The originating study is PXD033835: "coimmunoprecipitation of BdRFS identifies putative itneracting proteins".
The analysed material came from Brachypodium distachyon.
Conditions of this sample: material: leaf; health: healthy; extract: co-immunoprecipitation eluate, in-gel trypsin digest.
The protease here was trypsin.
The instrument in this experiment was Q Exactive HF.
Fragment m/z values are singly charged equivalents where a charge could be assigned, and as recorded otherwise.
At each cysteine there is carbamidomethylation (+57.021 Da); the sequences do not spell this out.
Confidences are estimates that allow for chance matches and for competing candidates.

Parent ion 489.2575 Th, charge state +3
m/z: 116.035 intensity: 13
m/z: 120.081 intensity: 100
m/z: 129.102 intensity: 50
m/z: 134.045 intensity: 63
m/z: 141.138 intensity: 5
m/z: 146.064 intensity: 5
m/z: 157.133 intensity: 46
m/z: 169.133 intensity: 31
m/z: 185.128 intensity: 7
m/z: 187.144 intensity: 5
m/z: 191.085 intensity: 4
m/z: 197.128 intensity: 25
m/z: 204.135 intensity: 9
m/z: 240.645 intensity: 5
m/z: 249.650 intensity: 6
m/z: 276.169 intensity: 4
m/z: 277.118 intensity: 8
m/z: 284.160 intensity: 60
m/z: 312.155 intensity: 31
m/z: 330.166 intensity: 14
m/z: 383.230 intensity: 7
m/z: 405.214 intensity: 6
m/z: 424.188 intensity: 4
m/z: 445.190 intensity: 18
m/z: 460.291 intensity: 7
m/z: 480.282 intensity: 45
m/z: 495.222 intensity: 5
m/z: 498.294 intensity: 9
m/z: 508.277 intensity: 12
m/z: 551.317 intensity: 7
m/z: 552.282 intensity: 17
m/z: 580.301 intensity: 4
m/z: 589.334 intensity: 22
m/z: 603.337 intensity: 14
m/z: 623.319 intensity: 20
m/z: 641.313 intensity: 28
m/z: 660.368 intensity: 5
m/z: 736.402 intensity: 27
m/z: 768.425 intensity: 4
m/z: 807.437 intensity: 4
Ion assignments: 134.05 [y1], 185.13 [b2], 460.29 [b4], 589.33 [b5], 736.40 [b6], 807.44 [b7], 116.04 [y1-H2O], 330.17 [y3-H2O], 445.19 [y4-H2O], 157.13 [a2], 169.13 [int. PV-CO], 197.13 [int. PV], 276.17 [int. KF], 277.12 [int. FE], 312.16 [int. PVD], 405.21 [int. KFE], 424.19 [int. FEF], 495.22 [int. FEFA], 552.28 [int. KFEF], 120.08 [F immonium]
Candidate peptides:
* AIKFEFAPVDTID (99%)
Elemental formula: C69H104N14O21
Calculated monoisotopic mass: 1464.7500 Da
Error: +0.4 ppm
Explained intensity: 60%
Bond coverage: 6 of 12
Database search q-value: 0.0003
Neutral mass: 1464.751 Da
Residues the ladder does not order: A1-I2, K3-F4, P8-I12